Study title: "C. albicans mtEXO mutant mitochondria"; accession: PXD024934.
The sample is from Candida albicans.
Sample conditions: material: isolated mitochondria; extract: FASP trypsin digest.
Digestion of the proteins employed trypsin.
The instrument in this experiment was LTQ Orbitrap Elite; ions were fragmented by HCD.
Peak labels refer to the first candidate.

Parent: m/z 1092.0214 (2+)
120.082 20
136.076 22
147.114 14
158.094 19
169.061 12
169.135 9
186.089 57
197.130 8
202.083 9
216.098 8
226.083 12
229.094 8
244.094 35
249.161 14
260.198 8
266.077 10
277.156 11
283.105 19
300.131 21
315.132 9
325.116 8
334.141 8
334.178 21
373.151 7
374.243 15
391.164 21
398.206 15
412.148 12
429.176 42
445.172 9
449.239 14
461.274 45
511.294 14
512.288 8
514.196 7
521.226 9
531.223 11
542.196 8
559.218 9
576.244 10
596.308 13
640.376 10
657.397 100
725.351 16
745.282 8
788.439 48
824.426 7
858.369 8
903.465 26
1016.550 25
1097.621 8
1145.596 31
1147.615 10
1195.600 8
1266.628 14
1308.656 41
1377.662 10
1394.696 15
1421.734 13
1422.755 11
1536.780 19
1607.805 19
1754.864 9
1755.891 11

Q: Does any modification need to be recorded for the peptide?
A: Negative.

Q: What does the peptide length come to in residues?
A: Number of residues: 19.

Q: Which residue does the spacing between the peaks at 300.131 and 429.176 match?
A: Measured gap 129.045 versus residue mass 129.043: a match to glutamate (E).

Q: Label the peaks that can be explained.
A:
147.114  y1+ +K
260.198  y2+ +I
374.243  y3+ +N
461.274  y4+ +S
657.397  y6+ +PV
788.439  y7+ +M
903.465  y8+ +D
1016.550  y9+ +L
1145.596  y10+ +E
1308.656  y11+ +Y
1421.734  y12+ +L
1536.780  y13+ +D
1607.805  y14+ +A
1754.864  y15+ +F
186.089  b2+ +NA
300.131  b3+ +N
429.176  b4+ +E
576.244  b5+ +F
640.376  y6-NH3+
169.061  b2-NH3+
283.105  b3-NH3+
412.148  b4-NH3+
559.218  b5-NH3+
745.282  b7-NH3+
858.369  b8-NH3+
158.094  a2+
169.135  int PV-CO
197.130  int PV
202.083  int SN
216.098  int NE-CO
226.083  int NE-H2O
244.094  int NE
315.132  int ANE
334.141  int FAD
373.151  int NEF-H2O
391.164  int NEF
398.206  int PVSN
511.294  int PVSNI
521.226  int DLYE
120.082  imm(F)
136.076  imm(Y)

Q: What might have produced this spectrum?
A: NANEFADLYELDMPVSNIK
Match confidence: 99%
Other possibilities: none found
Apparently also in the isolation window: IYGLNNIQAEELVEFSSGAK [z=2] - b2+ 277.156, b3+ 334.178, y5+ 449.239, y6+ 596.308, y7+ 725.351, y12+ 1266.628, y13+ 1394.696